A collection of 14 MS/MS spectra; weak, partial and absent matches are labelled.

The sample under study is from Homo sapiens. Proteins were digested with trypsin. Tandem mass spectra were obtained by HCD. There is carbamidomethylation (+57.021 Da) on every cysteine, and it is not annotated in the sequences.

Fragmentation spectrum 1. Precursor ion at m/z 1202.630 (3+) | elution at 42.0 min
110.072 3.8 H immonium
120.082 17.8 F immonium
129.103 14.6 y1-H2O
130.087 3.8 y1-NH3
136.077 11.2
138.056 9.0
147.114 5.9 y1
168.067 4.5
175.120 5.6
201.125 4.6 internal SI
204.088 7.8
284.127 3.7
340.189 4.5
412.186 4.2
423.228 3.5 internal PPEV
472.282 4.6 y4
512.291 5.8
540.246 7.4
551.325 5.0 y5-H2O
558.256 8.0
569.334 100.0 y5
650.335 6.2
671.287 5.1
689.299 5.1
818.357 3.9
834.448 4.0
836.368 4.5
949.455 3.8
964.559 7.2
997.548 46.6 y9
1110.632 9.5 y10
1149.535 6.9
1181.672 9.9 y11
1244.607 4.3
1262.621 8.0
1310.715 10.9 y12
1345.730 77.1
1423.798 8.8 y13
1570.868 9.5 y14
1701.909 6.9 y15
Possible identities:
  [+42.0106]-AVHKAVLTIDEKGTEAAGAMFLEAIPMSIPPEVK | very likely
Modifications: acetylation on the N-terminus
Bonds covered: 10 of 33

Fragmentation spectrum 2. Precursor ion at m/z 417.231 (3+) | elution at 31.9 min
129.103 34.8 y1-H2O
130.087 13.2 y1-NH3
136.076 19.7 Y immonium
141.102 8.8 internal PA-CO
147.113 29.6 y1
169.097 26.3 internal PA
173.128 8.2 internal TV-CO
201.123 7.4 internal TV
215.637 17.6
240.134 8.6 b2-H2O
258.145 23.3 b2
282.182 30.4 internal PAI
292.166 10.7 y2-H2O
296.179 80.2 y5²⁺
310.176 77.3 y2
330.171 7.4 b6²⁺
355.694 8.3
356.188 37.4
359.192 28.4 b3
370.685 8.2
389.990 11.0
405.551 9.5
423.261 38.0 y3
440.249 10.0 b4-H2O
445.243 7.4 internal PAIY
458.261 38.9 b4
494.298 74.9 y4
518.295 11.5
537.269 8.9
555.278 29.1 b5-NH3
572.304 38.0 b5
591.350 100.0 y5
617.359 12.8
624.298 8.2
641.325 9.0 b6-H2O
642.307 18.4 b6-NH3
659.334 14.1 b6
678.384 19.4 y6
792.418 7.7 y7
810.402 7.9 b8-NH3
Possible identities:
  KETVNSPAIYK | near certain
Modifications: none
Bonds covered: 9 of 10

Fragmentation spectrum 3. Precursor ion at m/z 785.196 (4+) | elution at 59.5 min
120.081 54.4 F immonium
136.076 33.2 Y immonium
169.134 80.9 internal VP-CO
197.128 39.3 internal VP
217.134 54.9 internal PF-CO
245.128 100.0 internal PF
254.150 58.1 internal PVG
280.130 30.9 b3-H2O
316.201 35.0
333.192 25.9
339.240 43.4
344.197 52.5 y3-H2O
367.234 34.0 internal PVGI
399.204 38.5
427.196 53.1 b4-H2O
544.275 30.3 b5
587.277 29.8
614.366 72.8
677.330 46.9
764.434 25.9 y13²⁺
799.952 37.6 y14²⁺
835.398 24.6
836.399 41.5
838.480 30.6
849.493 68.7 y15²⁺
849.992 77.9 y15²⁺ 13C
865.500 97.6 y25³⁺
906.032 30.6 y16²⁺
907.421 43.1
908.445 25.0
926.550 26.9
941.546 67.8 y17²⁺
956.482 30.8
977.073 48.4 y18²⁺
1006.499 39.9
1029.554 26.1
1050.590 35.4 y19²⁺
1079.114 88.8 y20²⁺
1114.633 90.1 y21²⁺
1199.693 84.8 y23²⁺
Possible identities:
  EAPFVPVGIAGFAAIVAYGLYKLKSRGNTK | very likely
Modifications: none
Bonds covered: 11 of 29

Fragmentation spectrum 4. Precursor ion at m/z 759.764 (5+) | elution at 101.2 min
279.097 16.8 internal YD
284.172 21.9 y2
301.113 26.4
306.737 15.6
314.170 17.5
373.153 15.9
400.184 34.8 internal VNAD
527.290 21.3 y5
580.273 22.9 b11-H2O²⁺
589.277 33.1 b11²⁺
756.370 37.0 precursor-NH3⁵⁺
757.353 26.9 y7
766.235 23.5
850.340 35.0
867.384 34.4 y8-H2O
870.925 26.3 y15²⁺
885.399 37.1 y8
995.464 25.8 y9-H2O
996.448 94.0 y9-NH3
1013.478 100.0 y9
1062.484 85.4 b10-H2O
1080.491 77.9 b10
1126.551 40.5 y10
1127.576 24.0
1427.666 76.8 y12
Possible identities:
  EGDLSTKYDAPFVFAEVNADVVDWIQQDDGSVHK | very likely
Modifications: none
Bonds covered: 10 of 33

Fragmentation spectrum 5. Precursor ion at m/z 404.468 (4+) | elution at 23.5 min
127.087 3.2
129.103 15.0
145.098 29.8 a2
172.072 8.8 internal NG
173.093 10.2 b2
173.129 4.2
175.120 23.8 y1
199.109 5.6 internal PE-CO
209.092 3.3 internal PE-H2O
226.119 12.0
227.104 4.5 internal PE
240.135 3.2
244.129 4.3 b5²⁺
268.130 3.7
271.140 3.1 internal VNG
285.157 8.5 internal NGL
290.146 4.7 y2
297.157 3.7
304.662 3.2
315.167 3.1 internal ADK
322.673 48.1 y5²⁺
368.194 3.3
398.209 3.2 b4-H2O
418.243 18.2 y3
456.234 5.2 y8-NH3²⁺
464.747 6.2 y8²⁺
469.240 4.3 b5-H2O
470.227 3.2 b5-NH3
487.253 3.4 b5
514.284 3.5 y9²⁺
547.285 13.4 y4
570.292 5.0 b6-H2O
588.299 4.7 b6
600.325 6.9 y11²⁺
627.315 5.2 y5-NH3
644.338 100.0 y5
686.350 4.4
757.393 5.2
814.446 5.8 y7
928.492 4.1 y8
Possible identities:
  TADKATVNGLPEKDR | near certain
Modifications: none
Bonds covered: 11 of 14

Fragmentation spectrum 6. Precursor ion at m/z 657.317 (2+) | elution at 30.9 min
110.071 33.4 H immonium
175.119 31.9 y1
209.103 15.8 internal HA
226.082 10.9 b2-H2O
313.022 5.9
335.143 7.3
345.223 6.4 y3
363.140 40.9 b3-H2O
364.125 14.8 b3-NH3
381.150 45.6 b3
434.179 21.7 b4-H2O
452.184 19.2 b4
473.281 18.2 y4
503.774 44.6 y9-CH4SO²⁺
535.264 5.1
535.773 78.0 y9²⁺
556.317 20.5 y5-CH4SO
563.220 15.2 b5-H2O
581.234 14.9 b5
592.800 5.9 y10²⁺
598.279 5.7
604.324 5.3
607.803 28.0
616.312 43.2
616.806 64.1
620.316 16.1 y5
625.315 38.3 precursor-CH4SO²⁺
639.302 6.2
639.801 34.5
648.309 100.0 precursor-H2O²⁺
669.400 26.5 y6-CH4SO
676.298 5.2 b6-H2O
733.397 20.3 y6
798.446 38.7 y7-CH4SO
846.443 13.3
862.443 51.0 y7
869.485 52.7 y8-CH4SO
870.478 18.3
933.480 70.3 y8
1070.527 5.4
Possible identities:
  ENHAEIM[+15.9949]QAVR | near certain
Modifications: oxidation on M7
Bonds covered: 9 of 10

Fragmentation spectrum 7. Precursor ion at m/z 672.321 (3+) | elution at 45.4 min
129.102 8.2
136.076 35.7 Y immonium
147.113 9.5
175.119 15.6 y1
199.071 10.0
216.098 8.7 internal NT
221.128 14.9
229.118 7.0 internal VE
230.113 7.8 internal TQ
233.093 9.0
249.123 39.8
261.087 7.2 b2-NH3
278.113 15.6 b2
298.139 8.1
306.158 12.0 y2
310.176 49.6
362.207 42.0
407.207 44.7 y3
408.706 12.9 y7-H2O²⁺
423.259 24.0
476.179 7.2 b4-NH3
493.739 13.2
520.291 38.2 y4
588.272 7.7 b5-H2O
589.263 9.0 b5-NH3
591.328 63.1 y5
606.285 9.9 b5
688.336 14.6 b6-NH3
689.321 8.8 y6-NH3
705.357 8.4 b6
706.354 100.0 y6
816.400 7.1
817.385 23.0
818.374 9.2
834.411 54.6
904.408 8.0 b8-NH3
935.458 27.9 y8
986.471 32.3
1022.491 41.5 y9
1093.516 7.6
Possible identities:
  YNNTLVESASTQDALTMR isolated at M+1 | very likely
Modifications: none
Bonds covered: 11 of 17

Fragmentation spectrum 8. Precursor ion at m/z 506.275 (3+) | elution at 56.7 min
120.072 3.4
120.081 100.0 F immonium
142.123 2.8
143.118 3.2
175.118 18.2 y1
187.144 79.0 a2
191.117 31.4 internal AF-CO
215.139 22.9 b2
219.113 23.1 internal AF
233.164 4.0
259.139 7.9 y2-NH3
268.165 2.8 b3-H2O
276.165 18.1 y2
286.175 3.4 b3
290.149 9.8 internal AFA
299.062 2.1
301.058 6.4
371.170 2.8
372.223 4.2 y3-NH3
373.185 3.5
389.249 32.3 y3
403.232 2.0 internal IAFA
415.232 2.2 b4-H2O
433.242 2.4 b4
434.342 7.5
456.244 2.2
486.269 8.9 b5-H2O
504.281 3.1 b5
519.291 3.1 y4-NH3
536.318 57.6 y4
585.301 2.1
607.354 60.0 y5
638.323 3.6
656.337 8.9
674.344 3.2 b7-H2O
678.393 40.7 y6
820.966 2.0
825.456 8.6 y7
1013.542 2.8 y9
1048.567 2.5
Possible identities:
  TIAFASTFAAFLTR | near certain
Modifications: none
Bonds covered: 11 of 13

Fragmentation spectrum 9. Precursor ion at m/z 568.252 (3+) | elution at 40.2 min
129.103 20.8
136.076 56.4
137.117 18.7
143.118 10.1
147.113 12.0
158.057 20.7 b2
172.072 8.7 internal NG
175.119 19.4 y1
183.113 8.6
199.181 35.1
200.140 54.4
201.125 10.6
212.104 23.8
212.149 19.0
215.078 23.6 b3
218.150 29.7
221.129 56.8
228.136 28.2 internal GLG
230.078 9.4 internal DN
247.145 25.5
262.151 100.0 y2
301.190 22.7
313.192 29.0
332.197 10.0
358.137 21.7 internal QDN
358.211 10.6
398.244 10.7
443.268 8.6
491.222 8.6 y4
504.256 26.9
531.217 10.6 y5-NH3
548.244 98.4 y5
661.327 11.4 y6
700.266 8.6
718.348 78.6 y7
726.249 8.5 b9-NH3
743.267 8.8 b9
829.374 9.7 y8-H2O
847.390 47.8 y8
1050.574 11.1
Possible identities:
  [+43.0058]-GGGGGQDNGLEGLGNDSR | near certain
Modifications: carbamylation on the N-terminus
Bonds covered: 10 of 17

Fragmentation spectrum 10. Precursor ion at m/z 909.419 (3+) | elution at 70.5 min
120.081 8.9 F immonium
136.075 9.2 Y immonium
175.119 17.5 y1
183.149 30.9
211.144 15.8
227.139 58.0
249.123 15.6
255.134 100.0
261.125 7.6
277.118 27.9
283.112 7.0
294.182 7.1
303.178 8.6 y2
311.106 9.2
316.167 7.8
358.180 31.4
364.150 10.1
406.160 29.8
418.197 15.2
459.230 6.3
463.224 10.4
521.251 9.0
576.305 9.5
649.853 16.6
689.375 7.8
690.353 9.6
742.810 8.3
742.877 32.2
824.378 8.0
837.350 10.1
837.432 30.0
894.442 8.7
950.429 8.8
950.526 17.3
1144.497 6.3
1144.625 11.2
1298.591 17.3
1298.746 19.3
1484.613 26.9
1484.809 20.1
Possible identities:
  [+43.0058]-VEYPIMYSTDPENGHIFNCIQR | toss-up

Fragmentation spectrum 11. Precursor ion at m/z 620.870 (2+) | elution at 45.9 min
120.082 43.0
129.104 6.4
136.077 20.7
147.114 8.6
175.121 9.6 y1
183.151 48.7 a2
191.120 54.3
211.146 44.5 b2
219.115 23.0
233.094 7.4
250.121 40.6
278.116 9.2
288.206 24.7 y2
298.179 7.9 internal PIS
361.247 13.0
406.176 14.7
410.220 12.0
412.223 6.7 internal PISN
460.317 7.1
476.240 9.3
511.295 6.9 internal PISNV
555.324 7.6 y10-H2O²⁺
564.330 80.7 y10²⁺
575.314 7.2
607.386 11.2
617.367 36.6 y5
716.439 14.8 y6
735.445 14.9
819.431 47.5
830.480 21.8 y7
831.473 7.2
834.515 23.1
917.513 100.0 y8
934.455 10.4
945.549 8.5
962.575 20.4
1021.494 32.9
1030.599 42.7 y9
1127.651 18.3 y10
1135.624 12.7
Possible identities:
  IPISNVSLEIR | near certain
Modifications: none
Bonds covered: 8 of 10

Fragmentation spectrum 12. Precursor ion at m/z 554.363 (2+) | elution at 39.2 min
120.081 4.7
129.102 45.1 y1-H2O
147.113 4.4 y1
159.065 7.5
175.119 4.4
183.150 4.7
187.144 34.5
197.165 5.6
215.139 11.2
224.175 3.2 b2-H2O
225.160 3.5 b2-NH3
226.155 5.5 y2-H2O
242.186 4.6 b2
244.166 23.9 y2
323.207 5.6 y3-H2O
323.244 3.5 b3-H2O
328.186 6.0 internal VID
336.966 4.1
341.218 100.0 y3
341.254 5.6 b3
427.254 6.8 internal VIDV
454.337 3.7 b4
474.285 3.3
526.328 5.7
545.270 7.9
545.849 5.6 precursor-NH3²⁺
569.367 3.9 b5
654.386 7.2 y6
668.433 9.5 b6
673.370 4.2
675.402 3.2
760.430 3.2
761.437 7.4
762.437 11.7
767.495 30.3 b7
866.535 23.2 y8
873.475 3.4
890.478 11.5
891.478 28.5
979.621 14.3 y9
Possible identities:
  KLVIDVVPPK | near certain
Modifications: none
Bonds covered: 9 of 9

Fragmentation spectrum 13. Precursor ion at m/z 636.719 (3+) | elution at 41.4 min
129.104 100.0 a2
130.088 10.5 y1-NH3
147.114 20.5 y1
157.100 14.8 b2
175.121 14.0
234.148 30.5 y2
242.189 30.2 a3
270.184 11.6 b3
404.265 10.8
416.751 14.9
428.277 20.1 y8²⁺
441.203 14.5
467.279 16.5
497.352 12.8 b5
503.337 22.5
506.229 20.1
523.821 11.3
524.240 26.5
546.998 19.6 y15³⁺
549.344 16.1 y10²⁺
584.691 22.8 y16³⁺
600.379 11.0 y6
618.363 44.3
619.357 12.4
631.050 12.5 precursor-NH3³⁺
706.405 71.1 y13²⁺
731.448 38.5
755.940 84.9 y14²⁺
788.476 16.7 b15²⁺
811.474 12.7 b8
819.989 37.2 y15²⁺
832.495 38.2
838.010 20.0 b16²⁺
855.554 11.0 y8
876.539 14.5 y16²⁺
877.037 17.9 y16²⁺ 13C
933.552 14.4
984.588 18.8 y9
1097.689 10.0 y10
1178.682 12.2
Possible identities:
  GVLKVGQEIEVRPGIVSK | near certain
Modifications: none
Bonds covered: 11 of 17

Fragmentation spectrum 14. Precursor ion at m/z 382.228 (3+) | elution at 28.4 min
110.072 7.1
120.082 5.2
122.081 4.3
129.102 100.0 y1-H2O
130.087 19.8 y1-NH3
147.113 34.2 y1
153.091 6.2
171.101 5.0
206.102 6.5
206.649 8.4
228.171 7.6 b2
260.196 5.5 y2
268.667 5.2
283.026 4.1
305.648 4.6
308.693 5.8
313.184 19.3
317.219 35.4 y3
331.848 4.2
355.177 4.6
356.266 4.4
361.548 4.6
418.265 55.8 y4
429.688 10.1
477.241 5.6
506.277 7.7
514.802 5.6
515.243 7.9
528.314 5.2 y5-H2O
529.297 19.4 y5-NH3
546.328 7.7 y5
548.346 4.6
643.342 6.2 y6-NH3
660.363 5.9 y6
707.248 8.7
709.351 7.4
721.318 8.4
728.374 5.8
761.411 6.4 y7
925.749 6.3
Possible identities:
  VKGVTNQTGLK | near certain
Modifications: none
Bonds covered: 8 of 10